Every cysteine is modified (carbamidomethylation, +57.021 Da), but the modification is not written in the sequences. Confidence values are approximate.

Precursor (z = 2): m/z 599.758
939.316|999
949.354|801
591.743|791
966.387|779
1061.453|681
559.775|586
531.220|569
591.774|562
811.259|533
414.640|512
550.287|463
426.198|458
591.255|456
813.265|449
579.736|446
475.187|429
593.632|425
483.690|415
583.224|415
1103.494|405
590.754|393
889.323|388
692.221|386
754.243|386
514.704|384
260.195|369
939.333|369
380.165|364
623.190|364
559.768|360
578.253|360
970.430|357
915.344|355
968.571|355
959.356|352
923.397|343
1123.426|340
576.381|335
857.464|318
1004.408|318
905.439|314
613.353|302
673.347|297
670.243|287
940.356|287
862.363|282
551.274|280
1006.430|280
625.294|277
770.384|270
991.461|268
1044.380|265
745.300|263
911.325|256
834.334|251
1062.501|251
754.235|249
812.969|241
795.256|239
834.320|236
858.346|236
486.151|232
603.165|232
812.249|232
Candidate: HGGQY[Phospho]MGQLK
Certainty: firm, 99%
Modifications: phosphorylation on Y5 | Molecular formula: C48H76N15O17PS | Calculated monoisotopic mass: 1197.5002 Da | Share of listed intensity explained: 21% | Backbone bonds with an ion: 7 of 9 | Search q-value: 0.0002 | Precursor neutral mass: 1197.501 Da | Order taken from the database: G3-Q4, L9-K10
Peak identities: 260.195 y2, 1004.408 y8, 1061.453 y9, 531.220 y9^2, 380.165 b4, 623.190 b5, 754.235 b6, 811.259 b7, 939.316 b8, 590.754 parent-H2O^2, 591.255 parent-NH3^2

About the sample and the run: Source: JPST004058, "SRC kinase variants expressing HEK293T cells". The sample originates from Homo sapiens. Sample conditions: strain: HEK293T; material: cell lysate; extract: TiO2 phosphopeptide enrichment. Proteolysis: trypsin.